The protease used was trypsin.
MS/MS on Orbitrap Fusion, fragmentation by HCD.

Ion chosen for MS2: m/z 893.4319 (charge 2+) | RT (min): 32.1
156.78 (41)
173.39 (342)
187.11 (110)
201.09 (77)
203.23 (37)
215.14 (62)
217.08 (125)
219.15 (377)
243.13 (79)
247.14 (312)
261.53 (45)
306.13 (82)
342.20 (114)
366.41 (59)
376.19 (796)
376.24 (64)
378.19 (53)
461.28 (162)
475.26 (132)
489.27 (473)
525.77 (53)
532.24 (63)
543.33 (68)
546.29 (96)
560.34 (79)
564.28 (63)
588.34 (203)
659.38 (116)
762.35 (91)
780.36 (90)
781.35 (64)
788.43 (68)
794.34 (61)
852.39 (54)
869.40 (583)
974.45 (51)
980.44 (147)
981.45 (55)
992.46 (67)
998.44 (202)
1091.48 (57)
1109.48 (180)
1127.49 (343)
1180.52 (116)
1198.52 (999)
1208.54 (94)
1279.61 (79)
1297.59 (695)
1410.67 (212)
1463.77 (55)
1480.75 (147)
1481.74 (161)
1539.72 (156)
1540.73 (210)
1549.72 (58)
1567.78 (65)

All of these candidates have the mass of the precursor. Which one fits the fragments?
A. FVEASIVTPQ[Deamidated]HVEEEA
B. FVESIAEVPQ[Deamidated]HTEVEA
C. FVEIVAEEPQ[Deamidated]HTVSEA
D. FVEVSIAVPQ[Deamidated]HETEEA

FVEIVAEEPQ[Deamidated]HTVSEA, listed as C. In terms of matched b and y ions, the counts are 5 for A, 5 for B, 16 for C and 6 for D.

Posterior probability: 90%
Fragment ions:
* 187.11 = internal VS
* 201.09 = y2-H2O
* 215.14 = internal EI-CO
* 217.08 = internal SE
* 219.15 = a2
* 243.13 = internal EI
* 247.14 = b2
* 306.13 = y3
* 342.20 = internal VEI
* 376.19 = b3
* 461.28 = a4
* 489.27 = b4
* 560.34 = a5
* 564.28 = internal PQ[Deamidated]HTV
* 588.34 = b5
* 659.38 = b6
* 788.43 = b7
* 869.40 = y8
* 980.44 = y9-H2O
* 998.44 = y9
* 1109.48 = y10-H2O
* 1127.49 = y10
* 1180.52 = y11-H2O
* 1198.52 = y11
* 1297.59 = y12
* 1410.67 = y13
* 1480.75 = b13
* 1481.74 = b13 13C
* 1539.72 = y14
* 1540.73 = y14 13C
* 1567.78 = b14